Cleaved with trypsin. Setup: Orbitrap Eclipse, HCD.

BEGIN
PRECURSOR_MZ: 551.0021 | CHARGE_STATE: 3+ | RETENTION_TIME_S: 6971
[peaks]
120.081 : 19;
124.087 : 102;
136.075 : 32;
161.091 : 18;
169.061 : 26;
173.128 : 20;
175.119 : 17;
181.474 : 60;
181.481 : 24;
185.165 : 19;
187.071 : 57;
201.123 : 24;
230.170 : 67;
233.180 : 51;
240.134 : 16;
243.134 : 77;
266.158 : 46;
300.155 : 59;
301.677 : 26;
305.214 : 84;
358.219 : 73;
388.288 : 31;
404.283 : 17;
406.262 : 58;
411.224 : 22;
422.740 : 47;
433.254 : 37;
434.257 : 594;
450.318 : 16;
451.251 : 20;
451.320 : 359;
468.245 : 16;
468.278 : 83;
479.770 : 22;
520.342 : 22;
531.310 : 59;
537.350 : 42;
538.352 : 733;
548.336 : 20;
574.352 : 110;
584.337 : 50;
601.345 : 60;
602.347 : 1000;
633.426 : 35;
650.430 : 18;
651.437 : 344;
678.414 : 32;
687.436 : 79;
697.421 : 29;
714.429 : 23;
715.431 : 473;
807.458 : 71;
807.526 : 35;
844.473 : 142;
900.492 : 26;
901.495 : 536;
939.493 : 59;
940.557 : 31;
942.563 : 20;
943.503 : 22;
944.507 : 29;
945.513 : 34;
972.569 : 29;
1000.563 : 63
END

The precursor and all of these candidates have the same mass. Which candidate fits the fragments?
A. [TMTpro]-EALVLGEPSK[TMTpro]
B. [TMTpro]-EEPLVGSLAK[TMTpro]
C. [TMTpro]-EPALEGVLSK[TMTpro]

C, namely [TMTpro]-EPALEGVLSK[TMTpro].

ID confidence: 99%
Labelled peaks: {"b3+": 602.347, "y2+": 538.352, "b1+": 434.257, "b6+": 901.495, "b4+": 715.431, "y1+": 451.320, "y3+": 651.437, "b5+": 844.473, "a3+": 574.352, "intact tag": 305.214, "a4+": 687.436, "internal LE": 243.134, "b7+": 1000.563, "internal LEG": 300.155, "b2+": 531.310, "a1+": 406.262, "internal EG": 187.071, "b3-H2O+": 584.337, "y5+": 807.526, "y3-H2O+": 633.426, "b4-H2O+": 697.421, "a7+": 972.569, "internal EG-H2O": 169.061, "internal LS": 201.123, "internal PALE": 411.224, "y2-H2O+": 520.342, "internal LS-CO": 173.128, "internal PALEG": 468.245}